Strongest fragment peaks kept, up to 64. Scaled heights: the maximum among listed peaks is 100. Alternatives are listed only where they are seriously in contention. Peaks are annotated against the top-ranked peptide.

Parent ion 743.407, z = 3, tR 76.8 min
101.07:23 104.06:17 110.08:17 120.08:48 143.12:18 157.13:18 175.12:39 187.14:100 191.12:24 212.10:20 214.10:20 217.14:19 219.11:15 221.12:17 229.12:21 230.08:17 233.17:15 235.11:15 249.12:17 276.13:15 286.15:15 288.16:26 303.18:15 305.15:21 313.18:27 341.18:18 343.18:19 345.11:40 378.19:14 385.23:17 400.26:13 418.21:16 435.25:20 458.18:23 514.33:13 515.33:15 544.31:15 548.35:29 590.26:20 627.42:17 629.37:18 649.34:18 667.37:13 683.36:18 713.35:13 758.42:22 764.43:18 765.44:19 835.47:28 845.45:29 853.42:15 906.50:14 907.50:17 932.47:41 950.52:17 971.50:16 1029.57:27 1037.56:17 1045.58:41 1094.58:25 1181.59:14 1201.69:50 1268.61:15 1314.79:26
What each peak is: 175.12 -> y1 | 303.18 -> y2 | 515.33 -> y4 | 629.37 -> y5 | 1029.57 -> y9 | 313.18 -> b3 | 286.15 -> y2-NH3 | 157.13 -> a2 | 120.08 -> F immonium
Best candidate: AIQAAPAGSTFAIGTEINLVQR
P(correct): 60%
Neutral mass: 2227.199 Da

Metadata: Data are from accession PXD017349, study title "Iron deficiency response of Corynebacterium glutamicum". Sample: Corynebacterium glutamicum ATCC 13032. Sample details: strain: ATCC 13032; genotype: wild type; material: cells; medium: glucose minimal medium; time: late exponential phase; treatment: regular iron; dose: 36 µM iron. Digestion of the proteins employed trypsin. For these measurements the instrument was TripleTOF 6600.